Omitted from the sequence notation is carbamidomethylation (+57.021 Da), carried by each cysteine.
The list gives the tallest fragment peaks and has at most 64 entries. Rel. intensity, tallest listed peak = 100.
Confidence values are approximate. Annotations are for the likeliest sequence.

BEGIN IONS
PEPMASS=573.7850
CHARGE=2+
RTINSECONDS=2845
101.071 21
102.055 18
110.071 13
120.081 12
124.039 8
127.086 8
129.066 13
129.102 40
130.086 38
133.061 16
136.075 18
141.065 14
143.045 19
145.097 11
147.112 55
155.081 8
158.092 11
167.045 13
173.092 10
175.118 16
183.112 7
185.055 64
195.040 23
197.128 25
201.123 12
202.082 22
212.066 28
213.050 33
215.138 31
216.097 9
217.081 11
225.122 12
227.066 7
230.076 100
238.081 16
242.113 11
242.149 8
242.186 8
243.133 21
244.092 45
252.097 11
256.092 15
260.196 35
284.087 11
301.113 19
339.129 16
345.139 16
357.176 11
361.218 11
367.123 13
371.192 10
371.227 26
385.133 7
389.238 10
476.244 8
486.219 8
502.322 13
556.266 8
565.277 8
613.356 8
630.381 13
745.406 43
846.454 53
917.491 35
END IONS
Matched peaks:
y1	147.112
y2	260.196
y3	389.238
y4	502.322
y5	630.381
y6	745.406
y7	846.454
y8	917.491
b2	230.076
b3	301.113
y1-H2O	129.102
y1-NH3	130.086
y2-H2O	242.186
y3-H2O	371.227
y5-NH3	613.356
b2-H2O	212.066
b2-NH3	213.050
b3-NH3	284.087
b4-NH3	385.133
a2	202.082
int AT-CO	145.097
int AT-H2O	155.081
int AT	173.092
int LE-CO	215.138
int DQ-CO	216.097
int TD	217.081
int LE-H2O	225.122
int QL	242.149
int LE	243.133
int DQ	244.092
int TDQ	345.139
int DQL	357.176
int QLE	371.192
int DQLE	486.219
imm. Q	101.071
imm. E	102.055
Peptide call: DNATDQLEIK 99%
PTMs: none
Monoisotopic mass: 1145.5564 Da
Precursor error: -0.9 ppm
Intensity explained: 67%
Precursor neutral mass: 1145.555 Da

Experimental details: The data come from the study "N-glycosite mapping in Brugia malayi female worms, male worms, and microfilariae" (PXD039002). Organism of origin: Brugia malayi. Sample conditions: material: microfilariae; time: microfilariae; treatment: PNGase F deglycosylation in 18O water; extract: total tryptic peptides (no enrichment). Proteolysis: trypsin. Acquisition: HCD on Q Exactive.